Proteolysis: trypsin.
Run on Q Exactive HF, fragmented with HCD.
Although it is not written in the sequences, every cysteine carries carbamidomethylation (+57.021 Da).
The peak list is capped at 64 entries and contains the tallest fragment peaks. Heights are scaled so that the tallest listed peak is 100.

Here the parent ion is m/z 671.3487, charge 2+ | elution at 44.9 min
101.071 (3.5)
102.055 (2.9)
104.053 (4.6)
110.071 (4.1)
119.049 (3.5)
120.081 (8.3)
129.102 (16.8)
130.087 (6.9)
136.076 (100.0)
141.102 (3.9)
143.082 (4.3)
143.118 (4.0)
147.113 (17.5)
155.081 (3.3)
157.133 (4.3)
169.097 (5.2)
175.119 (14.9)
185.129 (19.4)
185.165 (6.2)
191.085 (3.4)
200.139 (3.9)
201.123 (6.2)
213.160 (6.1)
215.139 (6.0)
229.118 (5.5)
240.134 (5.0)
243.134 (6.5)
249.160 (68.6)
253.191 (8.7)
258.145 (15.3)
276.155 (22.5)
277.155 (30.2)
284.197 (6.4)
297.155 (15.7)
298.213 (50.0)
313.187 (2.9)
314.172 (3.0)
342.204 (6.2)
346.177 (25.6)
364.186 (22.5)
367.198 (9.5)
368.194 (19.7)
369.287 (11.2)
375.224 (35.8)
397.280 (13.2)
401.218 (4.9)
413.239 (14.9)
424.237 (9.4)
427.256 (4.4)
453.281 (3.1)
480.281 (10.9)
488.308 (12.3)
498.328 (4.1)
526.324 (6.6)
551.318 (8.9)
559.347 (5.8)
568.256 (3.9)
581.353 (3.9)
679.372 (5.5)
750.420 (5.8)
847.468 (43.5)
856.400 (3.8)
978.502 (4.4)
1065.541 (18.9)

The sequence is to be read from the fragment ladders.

With m/z 671.3487 and charge 2+, the precursor has a neutral mass of 1340.683 Da.

y-ion series, C-terminus onward, starting at 19.018 (water plus a proton):
y1 147.113: +128.095 = K
y3 367.198: +220.085 = perhaps G + Y (order unknown)
y4 480.281: +113.083 = L/I
y5 551.318: +71.037 = A
y6 679.372: +128.054 = Q
y7 750.420: +71.048 = A
y8 847.468: +97.048 = P
y9 978.502: +131.034 = M
y10 1065.541: +87.039 = S
The gap from the last y ion to the whole peptide (MH+) is 276.15, which corresponds to perhaps L/I + Y (order unknown)

b series read N-terminus first; origin at a proton (1.007):
b2 277.155: +276.148 = perhaps L/I + Y (order unknown)
b3 364.186: +87.031 = S

Sequence with mass gaps: <gap 276.148>SMPAQAL<gap 220.085>K. Read L as L or I.

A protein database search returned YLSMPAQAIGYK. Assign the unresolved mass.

YL accounts for the 276.148 gap (calc. 276.147).
GY accounts for the 220.085 gap (calc. 220.085).
Its calculated mass is 1340.680 Da, and the precursor gives 1340.683.

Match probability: 0.99
Fragment ions:
147.113,y1
367.198,y3
480.281,y4
551.318,y5
679.372,y6
750.420,y7
847.468,y8
424.237,y8^2
978.502,y9
1065.541,y10
277.155,b2
364.186,b3
129.102,y1-18
130.087,y1-17
346.177,b3-18
249.160,a2
141.102,PA-28 internal
157.133,AI-28 internal
169.097,PA internal
185.129,AI internal
201.123,LS internal
297.155,PAQ internal
313.187,QAI internal
368.194,PAQA internal
101.071,imm(Q)
104.053,imm(M)
136.076,imm(Y)